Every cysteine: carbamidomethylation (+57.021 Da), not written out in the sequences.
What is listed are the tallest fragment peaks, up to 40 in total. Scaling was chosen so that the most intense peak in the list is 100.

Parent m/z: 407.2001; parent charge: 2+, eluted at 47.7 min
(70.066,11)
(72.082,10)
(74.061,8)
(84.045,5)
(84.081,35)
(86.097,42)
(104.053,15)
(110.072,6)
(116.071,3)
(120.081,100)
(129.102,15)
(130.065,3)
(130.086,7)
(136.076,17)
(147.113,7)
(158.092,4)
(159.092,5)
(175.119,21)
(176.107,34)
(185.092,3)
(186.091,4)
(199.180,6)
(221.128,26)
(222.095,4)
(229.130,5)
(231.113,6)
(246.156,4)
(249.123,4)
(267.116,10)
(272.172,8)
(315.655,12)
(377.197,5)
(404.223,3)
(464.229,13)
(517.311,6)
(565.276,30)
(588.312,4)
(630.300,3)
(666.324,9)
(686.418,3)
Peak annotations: y1 +R = 175.119, y2 +A = 246.156, y3 +M = 377.197, y4 +S = 464.229, y5 +T = 565.276, y6 +T = 666.324, b2 +FT = 249.123, y1-NH3 = 158.092, y2-NH3 = 229.130, b2-H2O = 231.113, a2 = 221.128, immonium T = 74.061, immonium M = 104.053, immonium F = 120.081
Putative peptide: FTTSMAR (confidence 99%)
Formula: C34H56N10O11S
Theoretical neutral mass: 812.3851 Da
Intensity explained: 49%
Cleavages seen: 6 of 6
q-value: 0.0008
Residues whose order the peaks leave open: none

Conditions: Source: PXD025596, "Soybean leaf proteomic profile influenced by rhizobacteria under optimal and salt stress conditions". The sample comes from Glycine max. The sample: material: leaf; setting: growth chamber, vermiculite; time: 28 days after planting. The sample was digested using trypsin. Measurements were performed with Q Exactive HF as the instrument.